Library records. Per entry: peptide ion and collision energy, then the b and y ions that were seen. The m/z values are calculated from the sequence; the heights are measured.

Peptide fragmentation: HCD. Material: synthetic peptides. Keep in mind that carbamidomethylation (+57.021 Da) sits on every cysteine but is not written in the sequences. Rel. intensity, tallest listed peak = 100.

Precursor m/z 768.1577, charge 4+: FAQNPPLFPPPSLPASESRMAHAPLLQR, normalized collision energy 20
768.40|100(b7) 719.05|24(y20+++) 870.47|14(y24+++) 915.47|6(b8) 461.21|5(b4) 832.44|4(y15++) 1029.55|3(y19++) 981.02|3(y18++) 1078.08|3(y20++) 838.12|3(y23+++)
347.17|2(b3) 686.70|2(y19+++) 555.29|2(y15+++) 908.49|1(y25+++) 558.27|1(b5) 654.35|1(y18+++) 175.12|1(y1) 932.50|1(y17++) 626.40|1(y5) 219.11|1(b2)
815.41|1(b23+++) 1151.61|1(y21++)

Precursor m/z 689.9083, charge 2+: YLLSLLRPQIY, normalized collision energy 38
989.58|100(y8) 1102.66|94(y9) 277.15|65(b2) 789.46|41(y6) 902.55|29(y7) 676.38|20(y5) 520.28|15(y4) 1084.65|11(b9) 1215.75|8(y10) 182.08|8(y1)
859.54|8(b7) 477.27|5(b4) 390.24|5(b3) 608.38|4(y10++) 295.17|3(y2) 590.35|1(b5) 1197.74|1(b10)

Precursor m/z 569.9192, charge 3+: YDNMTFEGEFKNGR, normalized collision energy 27
715.33|100(y12++) 592.79|97(y10++) 772.84|70(y13++) 542.26|57(y9++) 279.10|47(b2) 658.31|46(y11++) 807.41|28(y7) 393.14|26(b3) 936.45|18(y8) 404.21|14(y7++)
1083.52|13(y9) 468.73|13(y8++) 346.18|12(y3) 621.35|12(y5) 1184.57|9(y10) 311.18|8(y5++) 474.28|6(y4) 175.12|4(y1) 750.39|4(y6) 232.14|3(y2)
625.23|2(b5) 524.18|2(b4)

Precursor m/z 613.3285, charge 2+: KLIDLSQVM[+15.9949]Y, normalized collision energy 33
329.12|100(y2) 798.47|74(b7) 897.54|64(b8) 182.08|32(y1) 583.38|30(b5) 355.27|24(b3) 470.30|20(b4) 428.18|19(y3) 670.41|13(b6) 1044.58|9(b9)
242.19|8(b2) 399.74|6(b7++) 449.27|6(b8++) 643.28|4(y5) 335.71|3(b6++) 556.24|2(y4) 522.79|1(b9++) 292.19|1(b5++)

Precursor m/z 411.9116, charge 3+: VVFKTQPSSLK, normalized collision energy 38
531.31|100(y5) 760.42|35(y7) 147.11|32(y1) 347.23|17(y3) 434.26|12(y4) 260.20|11(y2) 888.51|9(y8) 199.14|9(b2) 444.76|9(y8++) 659.37|5(y6)
444.25|4(b8++)

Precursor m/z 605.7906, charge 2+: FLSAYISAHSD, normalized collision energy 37
358.14|100(y3) 261.16|60(b2) 516.20|47(y5) 950.42|30(y9) 629.29|23(y6) 792.35|21(y7) 429.17|20(y4) 348.19|15(b3) 134.04|12(y1) 863.39|12(y8)
221.08|6(y2) 1063.51|6(y10)

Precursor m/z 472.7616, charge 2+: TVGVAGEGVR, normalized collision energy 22
744.40|100(y8) 201.12|46(b2) 588.31|43(y6) 517.27|19(y5) 357.21|11(b4) 258.14|10(b3) 687.38|6(y7) 428.25|5(b5) 372.70|4(y8++) 175.12|4(y1)
422.24|3(y9++) 331.21|3(y3) 460.25|2(y4)

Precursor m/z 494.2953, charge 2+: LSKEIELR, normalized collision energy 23
394.24|100(y6++) 437.75|83(y7++) 659.37|66(y5) 288.20|42(y2) 700.39|30(b6) 530.33|29(y4) 787.47|24(y6) 458.26|17(b4) 874.50|14(y7) 201.12|13(b2)
329.22|12(b3) 175.12|12(y1) 417.25|9(y3)

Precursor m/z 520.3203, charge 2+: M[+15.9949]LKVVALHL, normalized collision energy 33
269.16|100(y2) 771.48|79(b7) 651.42|39(y6) 779.51|33(y7) 552.35|31(y5) 454.77|30(b8++) 658.40|28(b6) 453.28|18(y4) 261.13|15(b2) 390.26|15(y7++)
382.24|14(y3) 587.36|9(b5) 132.10|5(y1) 892.60|4(y8) 446.80|3(y8++) 386.24|2(b7++) 908.54|2(b8) 329.70|2(b6++)